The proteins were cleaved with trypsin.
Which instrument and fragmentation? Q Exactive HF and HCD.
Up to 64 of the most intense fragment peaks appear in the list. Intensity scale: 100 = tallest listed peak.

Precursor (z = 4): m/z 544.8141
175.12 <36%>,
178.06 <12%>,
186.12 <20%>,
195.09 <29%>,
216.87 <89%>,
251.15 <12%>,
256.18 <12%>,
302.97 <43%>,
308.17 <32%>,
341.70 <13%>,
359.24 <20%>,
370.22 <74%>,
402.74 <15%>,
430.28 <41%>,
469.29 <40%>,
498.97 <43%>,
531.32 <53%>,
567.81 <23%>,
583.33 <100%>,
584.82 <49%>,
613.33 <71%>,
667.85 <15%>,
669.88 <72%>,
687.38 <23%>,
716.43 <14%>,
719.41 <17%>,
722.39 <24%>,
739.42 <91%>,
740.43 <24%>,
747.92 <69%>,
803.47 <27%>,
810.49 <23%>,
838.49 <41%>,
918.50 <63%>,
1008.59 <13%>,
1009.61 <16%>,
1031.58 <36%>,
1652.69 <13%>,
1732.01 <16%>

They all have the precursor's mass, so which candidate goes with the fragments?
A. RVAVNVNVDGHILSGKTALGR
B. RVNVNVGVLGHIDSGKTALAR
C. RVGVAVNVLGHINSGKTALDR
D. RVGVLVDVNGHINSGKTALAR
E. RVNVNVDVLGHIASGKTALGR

B: RVNVNVGVLGHIDSGKTALAR. The b and y ion matches total 2 for A, 22 for B, 2 for C, 9 for D and 7 for E.

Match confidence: confident, 99%
Peak identities: 175.12 y1, 186.12 internal GK, 195.09 internal GH, 251.15 internal HI, 256.18 b2, 308.17 internal LGH, 341.70 b6^2+, 359.24 y3, 370.22 b3, 430.28 y4, 469.29 b4, 531.32 y5, 583.33 b5, 584.82 y11^2+, 613.33 y12^2+, 669.88 y13^2+, 687.38 b13^2+, 716.43 y7, 719.41 y14^2+, 722.39 b7-NH3, 739.42 b7, 747.92 y15^2+, 803.47 y8, 810.49 a8, 838.49 b8, 918.50 y9, 1008.59 b10, 1031.58 y10